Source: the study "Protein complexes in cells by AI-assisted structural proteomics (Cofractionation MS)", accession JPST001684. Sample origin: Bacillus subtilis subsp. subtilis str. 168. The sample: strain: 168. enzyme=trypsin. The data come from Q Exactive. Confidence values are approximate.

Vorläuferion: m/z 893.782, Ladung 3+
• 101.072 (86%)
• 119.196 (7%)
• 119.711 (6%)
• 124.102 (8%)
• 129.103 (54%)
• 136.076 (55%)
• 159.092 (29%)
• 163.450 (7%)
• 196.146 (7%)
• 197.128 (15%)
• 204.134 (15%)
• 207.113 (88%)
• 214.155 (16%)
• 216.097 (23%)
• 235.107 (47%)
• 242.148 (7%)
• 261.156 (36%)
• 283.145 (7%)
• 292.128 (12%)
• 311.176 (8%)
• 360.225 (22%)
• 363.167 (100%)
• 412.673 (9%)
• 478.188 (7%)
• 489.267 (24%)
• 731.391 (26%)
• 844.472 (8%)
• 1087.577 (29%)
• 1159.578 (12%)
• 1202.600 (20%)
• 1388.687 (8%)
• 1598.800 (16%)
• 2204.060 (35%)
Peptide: AYQISQFDKPIGEN[Deamidated]GWIEIEVGGK (0.99)
Molecular formula: C122H183N29O39; Explained intensity: 89%; Cleavages seen: 12 of 23; Protein match: Aspartyl/glutamyl-tRNA(Asn/Gln) amidotransferase subunit B (gatB, O30509); Location: 89-112; Neutral mass: 2678.324 Da; Residues the ladder does not order: A1-Y2, S5-K9, P10-E13, G15-W16, E18-I19, G23-K24
Ions assigned: 204.13 -> y2, 261.16 -> y3, 360.23 -> y4, 489.27 -> y5, 731.39 -> y7, 844.47 -> y8, 1087.58 -> y10, 1202.60 -> y11, 1598.80 -> y15, 2204.06 -> y20, 235.11 -> b2, 363.17 -> b3, 129.10 -> y1-H2O, 207.11 -> a2, 214.16 -> internal QI-CO, 216.10 -> internal SQ, 242.15 -> internal QI, 292.13 -> internal YQ, 478.19 -> internal SQFD, 101.07 -> immonium Q, 136.08 -> immonium Y, 159.09 -> immonium W